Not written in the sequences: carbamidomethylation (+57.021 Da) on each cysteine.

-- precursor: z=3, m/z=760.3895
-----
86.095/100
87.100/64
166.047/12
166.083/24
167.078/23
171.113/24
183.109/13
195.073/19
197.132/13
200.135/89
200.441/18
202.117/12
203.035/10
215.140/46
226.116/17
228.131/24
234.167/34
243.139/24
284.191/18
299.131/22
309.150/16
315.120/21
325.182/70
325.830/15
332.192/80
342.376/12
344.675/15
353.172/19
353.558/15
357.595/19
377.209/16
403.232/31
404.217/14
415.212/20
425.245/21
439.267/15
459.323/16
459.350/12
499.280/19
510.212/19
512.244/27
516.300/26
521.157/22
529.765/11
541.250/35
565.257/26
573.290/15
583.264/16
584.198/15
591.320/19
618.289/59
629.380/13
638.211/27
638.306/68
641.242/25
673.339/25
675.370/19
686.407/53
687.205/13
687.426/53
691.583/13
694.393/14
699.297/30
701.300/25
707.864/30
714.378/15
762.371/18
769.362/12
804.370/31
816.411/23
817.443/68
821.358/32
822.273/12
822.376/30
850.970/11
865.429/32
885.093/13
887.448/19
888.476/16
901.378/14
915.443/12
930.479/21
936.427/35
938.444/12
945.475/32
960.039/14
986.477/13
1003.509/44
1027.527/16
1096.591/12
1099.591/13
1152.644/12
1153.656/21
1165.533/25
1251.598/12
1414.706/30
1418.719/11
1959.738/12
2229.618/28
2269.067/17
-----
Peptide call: NLPPSAIGDPSNLDAMGLLAANK (99%)
Monoisotopic mass: 2278.1627 Da; Precursor mass error: -7.0 ppm; Share of listed intensity explained: 38%; Observed mass: 2278.147 Da
Peaks accounted for: y3 +ANK at 332.192, y4 +A at 403.232, y4++ at 202.117, y5 +L at 516.300, y6 +L at 629.380, y7 +G at 686.407, y8 +M at 817.443, y9 +A at 888.476, y10 +D at 1003.509, y14 at 1414.706, y14++ at 707.864, b2 +NL at 228.131, b3 +P at 325.182, b9 at 865.429, y2-H2O at 243.139, y5-NH3 at 499.280, y10-NH3 at 986.477, y11-NH3 at 1099.591, b4-H2O at 404.217, b7-H2O at 675.370, b10-NH3 at 945.475, a2 at 200.135, internal GLL at 284.191, internal PSN at 299.131, internal PPSA at 353.172, internal PSAIGD at 541.250, imm. L/I at 86.095

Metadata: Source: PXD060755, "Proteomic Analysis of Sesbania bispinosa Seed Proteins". Conditions of this sample: organism: Sesbania bispinosa; material: seed; extract: Tris-HCl buffer extract, ammonium sulfate precipitated, SDS-PAGE in-gel tryptic digest. Enzyme used for proteolysis: trypsin. Spectrometer: 6540 Q-TOF LC/MS.